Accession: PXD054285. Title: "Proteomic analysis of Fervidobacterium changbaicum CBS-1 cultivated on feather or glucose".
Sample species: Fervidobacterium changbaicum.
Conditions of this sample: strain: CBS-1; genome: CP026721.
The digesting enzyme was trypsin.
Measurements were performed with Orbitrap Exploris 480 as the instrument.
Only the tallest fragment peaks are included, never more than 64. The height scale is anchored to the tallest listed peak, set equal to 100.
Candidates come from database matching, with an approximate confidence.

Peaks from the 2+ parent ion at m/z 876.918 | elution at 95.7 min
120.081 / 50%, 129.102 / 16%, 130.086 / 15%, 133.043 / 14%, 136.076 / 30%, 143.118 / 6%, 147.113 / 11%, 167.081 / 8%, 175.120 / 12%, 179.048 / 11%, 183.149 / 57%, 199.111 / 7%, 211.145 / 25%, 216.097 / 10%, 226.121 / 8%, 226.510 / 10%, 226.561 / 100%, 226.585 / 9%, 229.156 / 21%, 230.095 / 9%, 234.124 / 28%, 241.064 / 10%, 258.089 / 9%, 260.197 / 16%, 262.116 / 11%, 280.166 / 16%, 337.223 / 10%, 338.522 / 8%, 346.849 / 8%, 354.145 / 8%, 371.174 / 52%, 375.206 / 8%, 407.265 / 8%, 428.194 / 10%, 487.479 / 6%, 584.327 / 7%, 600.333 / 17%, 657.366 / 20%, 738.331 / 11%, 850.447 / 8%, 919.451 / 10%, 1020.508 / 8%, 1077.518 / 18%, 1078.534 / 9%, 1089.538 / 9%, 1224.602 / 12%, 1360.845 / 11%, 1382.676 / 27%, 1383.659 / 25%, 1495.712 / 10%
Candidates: {"C(cam)PIGTFGTFDSYFIK": "high"}
Formula: C83H117N17O23S; Calculated monoisotopic mass: 1751.8229 Da; Intensity explained: 40%; Cleavages seen: 11 of 14; Source protein: M42 family peptidase (CBS1_07220, A0AAE5XCM4); Protein positions: 143-157; Neutral mass: 1751.821 Da; Peptide ends: one end was not made by the enzyme
Fragment annotation: [(120.081, "imm F"), (129.102, "y1-H2O"), (130.086, "y1-NH3"), (133.043, "a1"), (136.076, "imm Y"), (147.113, "y1"), (230.095, "a2"), (258.089, "b2"), (260.197, "y2"), (371.174, "b3"), (407.265, "y3"), (428.194, "b4"), (657.366, "y5"), (919.451, "y7"), (1020.508, "y8"), (1077.518, "y9"), (1224.602, "y10"), (1382.676, "y12")]